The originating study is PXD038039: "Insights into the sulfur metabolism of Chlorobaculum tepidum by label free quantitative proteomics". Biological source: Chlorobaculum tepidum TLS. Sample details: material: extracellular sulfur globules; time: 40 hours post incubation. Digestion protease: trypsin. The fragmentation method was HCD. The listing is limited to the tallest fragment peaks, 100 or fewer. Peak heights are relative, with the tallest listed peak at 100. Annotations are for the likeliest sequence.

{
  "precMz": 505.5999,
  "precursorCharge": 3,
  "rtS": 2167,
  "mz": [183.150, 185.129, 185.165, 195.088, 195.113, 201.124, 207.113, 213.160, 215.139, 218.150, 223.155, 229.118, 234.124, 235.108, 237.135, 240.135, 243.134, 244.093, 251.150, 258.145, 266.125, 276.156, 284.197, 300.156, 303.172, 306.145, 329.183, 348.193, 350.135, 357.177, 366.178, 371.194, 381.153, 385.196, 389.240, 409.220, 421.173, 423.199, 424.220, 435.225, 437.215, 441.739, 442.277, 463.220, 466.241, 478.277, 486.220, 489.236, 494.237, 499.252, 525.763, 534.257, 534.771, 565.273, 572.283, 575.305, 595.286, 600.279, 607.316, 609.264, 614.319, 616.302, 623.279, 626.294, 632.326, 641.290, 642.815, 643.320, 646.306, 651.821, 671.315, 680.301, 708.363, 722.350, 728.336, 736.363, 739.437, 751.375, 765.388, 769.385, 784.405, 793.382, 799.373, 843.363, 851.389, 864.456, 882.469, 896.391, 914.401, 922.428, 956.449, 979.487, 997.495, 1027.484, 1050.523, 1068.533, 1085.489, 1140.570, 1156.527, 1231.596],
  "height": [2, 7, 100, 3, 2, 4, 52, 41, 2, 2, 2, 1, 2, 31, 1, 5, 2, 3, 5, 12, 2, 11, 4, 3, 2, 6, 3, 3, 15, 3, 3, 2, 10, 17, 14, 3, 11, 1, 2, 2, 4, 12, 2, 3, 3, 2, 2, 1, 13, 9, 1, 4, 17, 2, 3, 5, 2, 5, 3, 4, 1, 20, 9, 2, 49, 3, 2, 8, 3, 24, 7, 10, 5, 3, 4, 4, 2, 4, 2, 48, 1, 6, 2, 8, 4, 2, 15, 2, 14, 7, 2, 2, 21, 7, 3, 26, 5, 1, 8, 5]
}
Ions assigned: 276.16 [y2 +EK], 389.24 [y3 +L], 575.31 [y5 +AD], 632.33 [y6 +G], 769.39 [y7 +H], 385.20 [y7++], 882.47 [y8 +L], 441.74 [y8++], 997.50 [y9 +D], 499.25 [y9++], 1068.53 [y10 +A], 534.77 [y10++], 1231.60 [y11 +Y], 616.30 [y11++], 651.82 [y12++ +A], 708.36 [y13++ +L], 213.16 [b2 +VL], 284.20 [b3 +A], 258.15 [y2-H2O], 614.32 [y6-H2O], 751.38 [y7-H2O], 864.46 [y8-H2O], 979.49 [y9-H2O], 1050.52 [y10-H2O], 525.76 [y10-H2O++], 642.82 [y12-H2O++], 185.17 [a2], 185.13 [int. LA], 195.09 [int. HG], 201.12 [int. DL-CO], 207.11 [int. AY-CO], 215.14 [int. LE-CO], 223.16 [int. LH-CO], 229.12 [int. DL], 235.11 [int. AY], 243.13 [int. LE], 244.09 [int. GAD], 251.15 [int. LH], 266.13 [int. HGA], 300.16 [int. ADL], 306.15 [int. AYA], 348.19 [int. LAY], 350.14 [int. YAD], 357.18 [int. GADL], 366.18 [int. DLH], 381.15 [int. HGAD], 421.17 [int. AYAD], 423.20 [int. DLHG], 437.22 [int. ADLH], 463.22 [int. YADL]
Call: VLAYADLHGADLEK
Posterior probability: 99%
Molecular formula: C68H107N17O22
Precursor mass error: +0.1 ppm
Share of listed intensity explained: 77%
Cleavages seen: 11 of 13
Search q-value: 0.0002
Observed mass: 1513.778 Da
Stretches of unproven order: A10-D11, E13-K14